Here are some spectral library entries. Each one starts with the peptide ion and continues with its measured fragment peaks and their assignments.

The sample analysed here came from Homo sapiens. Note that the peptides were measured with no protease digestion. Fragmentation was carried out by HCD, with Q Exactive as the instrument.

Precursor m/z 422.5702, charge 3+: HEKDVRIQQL
89.060 10
97.065 8
101.071 36 Imm-Q
102.055 40 Imm-E
103.039 8
104.071 58
110.072 77 Imm-H
116.071 10
120.081 43
121.065 8
122.081 85
129.066 9
129.102 100
132.102 92 y1
133.086 10
134.081 9
136.076 21
155.081 9
159.076 7
166.086 13
173.092 30
174.149 8
187.071 7
189.087 11
197.129 20
201.087 17
201.124 7
203.103 10
203.139 7
209.118 8
215.139 31
231.095 7
239.113 11 a2
240.135 11
242.150 16 y2-H2O
243.134 56 y2-NH3
249.098 13 b2-H2O
255.618 10 b4²⁺
260.196 10
267.109 39 b2
277.118 9
283.156 15
286.151 9
291.156 7
309.108 9
326.854 8
330.510 10
336.187 7
336.520 7
341.861 18
360.201 8
369.541 11
373.201 12
373.528 12
383.203 22 b6²⁺
387.198 17
395.210 9 b3
395.884 37
401.219 8
401.560 39
402.190 19
404.230 11
408.730 9
411.219 34
415.194 8
416.203 21
416.899 27 precursor-NH3³⁺
417.575 12
425.749 10
438.717 8
439.747 10 b7²⁺
441.731 9
448.264 10
455.730 24
468.245 6
487.728 19
489.778 7
495.262 8 b8-NH3²⁺
497.325 7
500.285 13
503.775 79 b8²⁺
510.227 10 b4
511.286 15
512.289 39
520.250 8
524.791 7
529.252 7
533.295 13
553.813 9
559.292 19 b9-NH3²⁺
559.786 15
567.806 50 b9²⁺
576.823 10
580.783 7
581.290 7
581.798 8
603.307 7
628.338 8
740.440 7
869.489 7
Confidence in the match: near certain

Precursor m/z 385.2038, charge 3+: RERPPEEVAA
84.045 12 Imm-E-H2O
84.081 25
84.086 1
86.097 51
87.056 1
88.040 4
89.060 2
90.056 41 y1
90.061 1
97.072 1
101.071 5
102.055 10 Imm-E
102.092 23
104.071 11
110.072 10
112.087 2 Imm-R-NH3
120.081 11
122.081 8
123.117 4
129.102 18
132.102 10
133.086 1
134.081 3
136.076 4
141.066 1
147.102 7
157.108 1
159.076 1
161.092 13 y2
166.085 3
169.133 1
170.110 1
173.092 3
184.170 3
186.124 1
195.113 4
197.129 3
203.103 1
213.124 1
215.139 1
227.127 2
240.135 2
242.150 3 y3-H2O
243.134 3
249.098 2
260.196 1
272.158 3
286.151 8 b2
293.516 2
302.196 14
303.508 3
314.501 1
327.198 3
335.192 3
342.862 1
343.707 5
348.209 6
348.528 8
351.834 1
357.222 1
358.196 3
363.873 2
364.194 1
364.892 1
368.207 1
370.895 6
379.245 4
379.532 4 precursor-NH3³⁺
380.188 1
380.234 5
380.561 3
383.203 9 b6²⁺
387.198 5
399.240 4
433.727 14
434.777 3
439.717 1
445.313 1
447.236 1
447.725 100 b7²⁺
448.289 1
448.774 1
454.755 6
471.749 1
474.755 1
483.262 34
488.261 1
496.765 8
497.260 59 b8²⁺
500.240 2 y5-H2O
502.225 1
510.779 3
512.809 6
513.302 4
518.781 34
520.776 3
521.809 4
524.265 1 b9-NH3²⁺
532.779 47 b9²⁺
894.427 1
Confidence in the match: near certain